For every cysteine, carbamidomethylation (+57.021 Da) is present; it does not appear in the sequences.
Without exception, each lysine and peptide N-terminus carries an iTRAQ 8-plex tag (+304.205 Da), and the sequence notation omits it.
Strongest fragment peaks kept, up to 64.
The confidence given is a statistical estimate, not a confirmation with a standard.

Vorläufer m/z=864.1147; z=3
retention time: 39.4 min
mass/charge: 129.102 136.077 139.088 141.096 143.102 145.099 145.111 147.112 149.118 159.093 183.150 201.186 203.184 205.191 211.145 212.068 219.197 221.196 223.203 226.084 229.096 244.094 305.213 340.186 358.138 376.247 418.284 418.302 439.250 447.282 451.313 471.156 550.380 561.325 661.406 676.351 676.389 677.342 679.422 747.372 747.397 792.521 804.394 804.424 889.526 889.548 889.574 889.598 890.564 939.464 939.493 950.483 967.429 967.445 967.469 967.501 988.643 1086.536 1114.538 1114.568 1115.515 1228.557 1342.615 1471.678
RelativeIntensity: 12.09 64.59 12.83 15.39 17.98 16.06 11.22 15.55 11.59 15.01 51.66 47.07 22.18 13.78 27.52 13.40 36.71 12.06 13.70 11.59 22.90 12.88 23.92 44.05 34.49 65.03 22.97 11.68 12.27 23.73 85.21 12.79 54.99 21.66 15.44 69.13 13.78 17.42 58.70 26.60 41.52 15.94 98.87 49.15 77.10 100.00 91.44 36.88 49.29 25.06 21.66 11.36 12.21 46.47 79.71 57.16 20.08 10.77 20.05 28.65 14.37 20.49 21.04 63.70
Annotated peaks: y5 at 889.574, y1 at 451.313, b7 at 967.469, b4 at 676.351, b1 at 376.247, imm. Y at 136.077, b11 at 1471.678, y3 at 679.422, y2 at 550.380, b6 at 804.424, internal-PIE at 340.186, b5 at 747.397, tag ion at 305.213, b2 at 447.282, b3 at 561.325, b10 at 1342.615, b9 at 1228.557, y6 at 988.643, b8 at 1114.538, y15 3+ at 677.342, y4 at 792.521, y3-H2O at 661.406, internal-VPIE at 439.250, a8 at 1086.536
Suggested sequence: AANDAGYFNNEMVPIEVK [99%]
PTMs: only the fixed ones
Chemical formula: C101[13C]14H180N28[15N]2O35S
Mass error: -5.2 ppm
Explained intensity: 47%
Order not shown by the fragments: none

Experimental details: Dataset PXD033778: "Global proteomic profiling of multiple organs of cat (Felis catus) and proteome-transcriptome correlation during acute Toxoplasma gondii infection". Organism(s): Felis catus. Sample details: time: 7 days post-infection. Proteins were proteolysed with trypsin. Mass spectrometer used: TripleTOF 5600.